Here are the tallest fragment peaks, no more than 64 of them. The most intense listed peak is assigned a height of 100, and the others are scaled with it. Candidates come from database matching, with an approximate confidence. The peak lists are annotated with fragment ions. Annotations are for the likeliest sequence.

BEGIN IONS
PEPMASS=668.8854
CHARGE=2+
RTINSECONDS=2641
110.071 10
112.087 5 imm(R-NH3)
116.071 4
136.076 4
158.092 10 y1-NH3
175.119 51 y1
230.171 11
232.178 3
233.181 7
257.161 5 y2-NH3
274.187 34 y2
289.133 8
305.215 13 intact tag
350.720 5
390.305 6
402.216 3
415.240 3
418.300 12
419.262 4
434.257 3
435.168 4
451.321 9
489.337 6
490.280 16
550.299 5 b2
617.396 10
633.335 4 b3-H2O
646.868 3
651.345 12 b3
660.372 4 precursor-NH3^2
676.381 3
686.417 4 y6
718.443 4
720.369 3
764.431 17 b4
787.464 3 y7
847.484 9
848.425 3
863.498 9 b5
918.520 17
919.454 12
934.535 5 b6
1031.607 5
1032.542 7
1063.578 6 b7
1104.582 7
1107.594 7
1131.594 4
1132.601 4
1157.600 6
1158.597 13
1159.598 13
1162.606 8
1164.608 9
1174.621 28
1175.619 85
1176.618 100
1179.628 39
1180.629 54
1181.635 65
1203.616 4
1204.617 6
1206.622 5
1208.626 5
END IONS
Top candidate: [TMTpro]-NMTLVAEVR [0.99]
Modifications: a TMTpro tag on the N-terminus; Elemental formula: C51[13C]7H102N14[15N]2O17S; Share of listed intensity explained: 22%; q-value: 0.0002; Taxon: Homo sapiens; Measured neutral mass: 1335.756 Da; Residues whose order the peaks leave open: N1-M2

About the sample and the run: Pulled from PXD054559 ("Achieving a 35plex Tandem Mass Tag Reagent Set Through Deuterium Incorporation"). The sample material stems from Homo sapiens. Sample details: material: cells. Digestion enzyme: trypsin. These are HCD spectra.